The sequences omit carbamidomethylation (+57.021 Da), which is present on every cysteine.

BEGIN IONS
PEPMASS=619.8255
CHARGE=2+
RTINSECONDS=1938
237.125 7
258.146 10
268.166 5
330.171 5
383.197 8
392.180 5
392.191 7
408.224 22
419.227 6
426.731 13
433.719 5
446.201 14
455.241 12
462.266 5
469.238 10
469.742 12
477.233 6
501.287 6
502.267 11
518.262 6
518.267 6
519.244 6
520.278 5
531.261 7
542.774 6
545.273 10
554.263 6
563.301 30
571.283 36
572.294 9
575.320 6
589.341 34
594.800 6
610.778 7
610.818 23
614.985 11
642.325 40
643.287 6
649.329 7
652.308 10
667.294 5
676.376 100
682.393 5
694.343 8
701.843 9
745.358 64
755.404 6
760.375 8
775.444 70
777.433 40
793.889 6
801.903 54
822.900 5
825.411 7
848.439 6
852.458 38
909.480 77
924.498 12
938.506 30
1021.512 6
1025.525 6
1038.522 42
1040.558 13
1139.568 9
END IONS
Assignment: VTEGPIAYFNK
Confidence: 99%
Modified residues: none
Elemental formula: C58H87N13O17
Monoisotopic mass: 1237.6343 Da
Error: +1.7 ppm
Matched intensity: 32%
Bond coverage: 8 of 10
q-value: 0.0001
Precursor neutral mass: 1237.636 Da
Residues whose order the peaks leave open: F9-K11
Peak annotations:
268.166	internal GPI
330.171	b3
408.224	y3
426.731	y7^2+
455.241	y8^2+
554.263	y4-NH3
571.283	y4
610.818	p-H2O^2+
642.325	y5
755.404	y6
852.458	y7
909.480	y8
1021.512	y9-NH3
1038.522	y9
1139.568	y10
Probable co-eluting peptide: AGATYVSPFLGR (2+, m/z 619.83): y5 589.341, y6 676.376, y7 775.444, y8 938.506

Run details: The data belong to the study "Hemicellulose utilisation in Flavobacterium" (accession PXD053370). Source species: Flavobacterium sp. F52. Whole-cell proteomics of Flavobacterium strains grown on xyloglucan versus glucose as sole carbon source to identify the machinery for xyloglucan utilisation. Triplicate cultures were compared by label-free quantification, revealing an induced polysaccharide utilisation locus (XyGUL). Conditions of this sample: material: whole cells; medium: minimal A medium with glucose. The protease used was trypsin. The mass spectrometer was Orbitrap Fusion.